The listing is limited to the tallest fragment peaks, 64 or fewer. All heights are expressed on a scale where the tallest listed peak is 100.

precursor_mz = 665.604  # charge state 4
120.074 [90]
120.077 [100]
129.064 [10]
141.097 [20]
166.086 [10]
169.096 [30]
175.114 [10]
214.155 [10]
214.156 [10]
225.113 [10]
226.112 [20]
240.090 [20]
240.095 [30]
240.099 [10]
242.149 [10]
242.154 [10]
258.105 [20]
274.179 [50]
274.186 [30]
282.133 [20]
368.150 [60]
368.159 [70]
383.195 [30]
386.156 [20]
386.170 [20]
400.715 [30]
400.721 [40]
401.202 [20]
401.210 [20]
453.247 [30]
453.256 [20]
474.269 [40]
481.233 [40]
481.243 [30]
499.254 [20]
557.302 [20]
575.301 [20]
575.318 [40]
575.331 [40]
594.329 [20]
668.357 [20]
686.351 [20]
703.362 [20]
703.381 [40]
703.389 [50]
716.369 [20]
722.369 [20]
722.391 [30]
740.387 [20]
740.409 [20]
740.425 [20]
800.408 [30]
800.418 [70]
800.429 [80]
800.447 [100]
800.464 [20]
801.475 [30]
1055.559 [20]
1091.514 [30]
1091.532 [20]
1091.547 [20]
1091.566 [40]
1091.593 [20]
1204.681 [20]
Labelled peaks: 274.186 y2; 474.269 y4; 575.318 y5; 703.381 y6; 800.429 y7; 400.715 y7 2+; 1091.547 y10; 258.105 b2; 386.170 b3; 499.254 b4; 740.387 b6; 1055.559 b9; 557.302 y5-H2O; 686.351 y6-NH3; 240.099 b2-H2O; 368.159 b3-H2O; 481.243 b4-H2O; 722.391 b6-H2O; 401.202 internal-PTTT
Candidates, best first:
1. EQQLQLPAFPTTTIGSFPQTAEVR | 0.90
Modifications: none

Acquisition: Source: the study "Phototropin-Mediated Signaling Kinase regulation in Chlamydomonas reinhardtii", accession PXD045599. Derived from Chlamydomonas reinhardtii. Proteolysis: trypsin. Mass spectrometer: TripleTOF 5600.